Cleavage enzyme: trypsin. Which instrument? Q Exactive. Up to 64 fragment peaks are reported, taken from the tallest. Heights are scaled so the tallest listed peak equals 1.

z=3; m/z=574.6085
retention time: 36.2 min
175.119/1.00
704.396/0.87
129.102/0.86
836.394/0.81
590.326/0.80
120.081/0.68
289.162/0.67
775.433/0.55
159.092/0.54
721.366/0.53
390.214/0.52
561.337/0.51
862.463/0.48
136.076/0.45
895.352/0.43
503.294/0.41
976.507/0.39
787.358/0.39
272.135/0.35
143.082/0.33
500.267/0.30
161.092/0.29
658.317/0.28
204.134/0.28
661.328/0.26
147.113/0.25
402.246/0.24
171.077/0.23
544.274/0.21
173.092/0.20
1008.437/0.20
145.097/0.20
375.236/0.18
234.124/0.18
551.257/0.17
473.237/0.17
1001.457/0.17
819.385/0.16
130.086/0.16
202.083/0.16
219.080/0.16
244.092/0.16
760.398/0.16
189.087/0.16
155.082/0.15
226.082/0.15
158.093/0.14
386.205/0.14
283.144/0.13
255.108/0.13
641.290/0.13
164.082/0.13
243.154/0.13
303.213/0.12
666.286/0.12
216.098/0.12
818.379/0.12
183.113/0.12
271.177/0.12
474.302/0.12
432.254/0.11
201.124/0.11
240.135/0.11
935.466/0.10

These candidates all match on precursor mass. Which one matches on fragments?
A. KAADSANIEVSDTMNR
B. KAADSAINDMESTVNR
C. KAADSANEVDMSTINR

Option C: KAADSANEVDMSTINR.

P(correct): 0.99
Fragment matches:
ion	m/z
y1	175.12
y7	836.39
y5	590.33
y2	289.16
y6	721.37
y4	503.29
b8	787.36
y2-NH3	272.14
b7	658.32
y3	402.25
b6	544.27
b5	473.24
b10	1001.46
y1-NH3	158.09
b4	386.21
b7-NH3	641.29
y7-H2O	818.38
b2-NH3	183.11
b3	271.18
y8	935.47